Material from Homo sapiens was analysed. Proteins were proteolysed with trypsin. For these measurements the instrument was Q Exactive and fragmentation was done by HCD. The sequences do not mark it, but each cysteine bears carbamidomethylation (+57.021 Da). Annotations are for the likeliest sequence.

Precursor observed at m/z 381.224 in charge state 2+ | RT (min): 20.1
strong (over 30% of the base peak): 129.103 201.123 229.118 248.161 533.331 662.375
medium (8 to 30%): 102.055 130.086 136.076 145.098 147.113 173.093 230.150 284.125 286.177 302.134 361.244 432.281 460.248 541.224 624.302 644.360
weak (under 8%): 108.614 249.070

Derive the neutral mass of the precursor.
That works out to 760.433 Da: (m/z − 1.00728) × 2.

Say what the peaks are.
[(147.11, "y1"), (248.16, "y2"), (361.24, "y3"), (432.28, "y4"), (533.33, "y5"), (662.38, "y6"), (229.12, "b2"), (129.10, "y1-H2O"), (130.09, "y1-NH3"), (230.15, "y2-H2O"), (644.36, "y6-H2O"), (201.12, "a2"), (145.10, "internal TA-CO"), (173.09, "internal TA"), (284.13, "internal ETA-H2O"), (286.18, "internal TAI"), (302.13, "internal ETA"), (102.06, "immonium E")]

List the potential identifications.
VETAITK
Assignment confidence: confident, 99%